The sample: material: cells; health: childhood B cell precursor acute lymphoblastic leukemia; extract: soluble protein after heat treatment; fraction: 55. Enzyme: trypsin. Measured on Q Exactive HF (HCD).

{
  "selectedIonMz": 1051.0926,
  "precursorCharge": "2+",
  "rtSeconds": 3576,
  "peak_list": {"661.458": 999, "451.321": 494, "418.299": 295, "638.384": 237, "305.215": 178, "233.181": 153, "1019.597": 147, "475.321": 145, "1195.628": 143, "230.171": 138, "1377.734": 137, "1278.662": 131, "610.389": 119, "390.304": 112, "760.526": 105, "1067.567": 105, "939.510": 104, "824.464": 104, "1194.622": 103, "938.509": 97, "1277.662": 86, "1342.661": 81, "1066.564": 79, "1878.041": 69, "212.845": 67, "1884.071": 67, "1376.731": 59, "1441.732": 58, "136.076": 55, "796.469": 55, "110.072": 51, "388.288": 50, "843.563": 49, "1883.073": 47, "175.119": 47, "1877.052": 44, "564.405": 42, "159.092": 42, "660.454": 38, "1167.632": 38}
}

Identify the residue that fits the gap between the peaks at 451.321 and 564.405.
Delta = 113.084; match: leucine or isoleucine (L/I) (residue mass 113.084).

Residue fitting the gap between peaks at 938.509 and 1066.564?
Delta = 128.055; match: glutamine (Q) (residue mass 128.059).

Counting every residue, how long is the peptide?
It has 12 residues.

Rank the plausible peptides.
[TMTpro]-LGYWNQQM[Oxidation]VPIK[TMTpro]
Confidence: high, 99%
Alternatives: none in contention

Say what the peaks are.
y1: 451.32
y2: 564.41
y3: 661.46
y4: 760.53
b1: 418.30
b2: 475.32
b3: 638.38
b4: 824.46
b5: 938.51
b6: 1066.56
b7: 1194.62
y5-CH4SO: 843.56
b8-CH4SO: 1277.66
b9-CH4SO: 1376.73
a1: 390.30
a3: 610.39
a4: 796.47
imm. Y: 136.08
imm. W: 159.09
whole tag: 305.22
b5 isotope: 939.51
b7 isotope: 1195.63
b8-CH4SO isotope: 1278.66

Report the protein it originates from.
Transcription elongation factor SPT5 (SUPT5H, O00267), residues 247 to 258.